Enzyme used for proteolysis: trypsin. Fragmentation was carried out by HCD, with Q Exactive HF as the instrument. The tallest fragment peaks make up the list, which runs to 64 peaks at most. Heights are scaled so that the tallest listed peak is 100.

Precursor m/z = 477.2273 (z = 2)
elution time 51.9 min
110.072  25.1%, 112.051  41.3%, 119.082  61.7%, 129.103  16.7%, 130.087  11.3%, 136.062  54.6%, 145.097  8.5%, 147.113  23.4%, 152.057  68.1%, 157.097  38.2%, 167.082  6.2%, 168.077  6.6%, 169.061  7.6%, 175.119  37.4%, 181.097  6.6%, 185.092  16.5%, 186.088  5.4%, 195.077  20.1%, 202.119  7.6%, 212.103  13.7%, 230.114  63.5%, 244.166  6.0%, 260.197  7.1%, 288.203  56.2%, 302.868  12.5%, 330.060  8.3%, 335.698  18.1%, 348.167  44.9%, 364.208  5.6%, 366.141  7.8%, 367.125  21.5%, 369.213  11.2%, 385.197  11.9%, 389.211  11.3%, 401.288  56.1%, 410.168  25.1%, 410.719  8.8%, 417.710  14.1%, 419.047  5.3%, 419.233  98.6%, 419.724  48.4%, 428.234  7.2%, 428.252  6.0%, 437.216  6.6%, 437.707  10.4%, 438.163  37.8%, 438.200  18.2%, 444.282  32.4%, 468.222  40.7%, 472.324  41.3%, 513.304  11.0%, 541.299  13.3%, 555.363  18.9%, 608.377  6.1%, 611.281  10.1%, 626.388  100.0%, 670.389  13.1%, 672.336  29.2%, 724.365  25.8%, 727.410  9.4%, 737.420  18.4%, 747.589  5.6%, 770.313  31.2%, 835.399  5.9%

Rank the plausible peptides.
QGDT[Phospho]AILR, very high, 99%

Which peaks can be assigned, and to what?
- b_2-H2O, 168.077
- b_2-NH3, 169.061
- y_1, 175.119
- b_2, 186.088
- y_2, 288.203
- y_6-H3PO4 2+, 335.698
- y_7-H3PO4 2+, 364.208
- int. T[Phospho]AI, 366.141
- y_3, 401.288
- precursor-H3PO4 2+, 428.234
- precursor-H2O 2+, 468.222
- y_4, 472.324
- y_5-H3PO4, 555.363
- y_6-H3PO4, 670.389
- y_7-H3PO4, 727.410

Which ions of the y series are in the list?
y1, y2, y3 and y4.

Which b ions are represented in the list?
b2.

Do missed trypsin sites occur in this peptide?
No missed sites.